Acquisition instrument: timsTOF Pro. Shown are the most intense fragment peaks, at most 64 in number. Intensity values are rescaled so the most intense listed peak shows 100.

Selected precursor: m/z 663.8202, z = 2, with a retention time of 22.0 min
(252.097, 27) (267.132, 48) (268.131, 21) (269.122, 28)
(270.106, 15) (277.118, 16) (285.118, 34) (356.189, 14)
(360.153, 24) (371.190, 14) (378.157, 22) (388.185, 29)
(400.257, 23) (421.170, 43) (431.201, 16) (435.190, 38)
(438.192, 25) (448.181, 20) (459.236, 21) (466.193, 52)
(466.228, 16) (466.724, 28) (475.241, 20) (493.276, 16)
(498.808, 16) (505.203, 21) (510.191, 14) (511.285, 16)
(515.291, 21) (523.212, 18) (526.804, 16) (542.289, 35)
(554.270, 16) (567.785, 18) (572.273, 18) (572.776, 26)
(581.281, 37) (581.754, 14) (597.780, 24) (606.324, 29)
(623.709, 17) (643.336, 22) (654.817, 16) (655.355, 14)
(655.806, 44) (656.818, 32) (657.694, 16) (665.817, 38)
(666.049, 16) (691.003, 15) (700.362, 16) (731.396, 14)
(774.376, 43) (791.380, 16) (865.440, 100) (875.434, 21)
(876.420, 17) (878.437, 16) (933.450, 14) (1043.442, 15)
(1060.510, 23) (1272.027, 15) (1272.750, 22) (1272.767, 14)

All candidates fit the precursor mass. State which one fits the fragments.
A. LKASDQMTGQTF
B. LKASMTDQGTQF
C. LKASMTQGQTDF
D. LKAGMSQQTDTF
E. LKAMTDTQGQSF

A.

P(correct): 99%
Labelled peaks: 267.132 [y2], 388.185 [TGQT internal], 400.257 [b4], 435.190 [y4-NH3], 466.724 [b9^2+], 515.291 [b5], 572.273 [b11-H2O^2+], 572.776 [b11-NH3^2+], 581.281 [b11^2+], 643.336 [b6], 654.817 [parent-H2O^2+], 774.376 [b7], 875.434 [b8], 1060.510 [b10]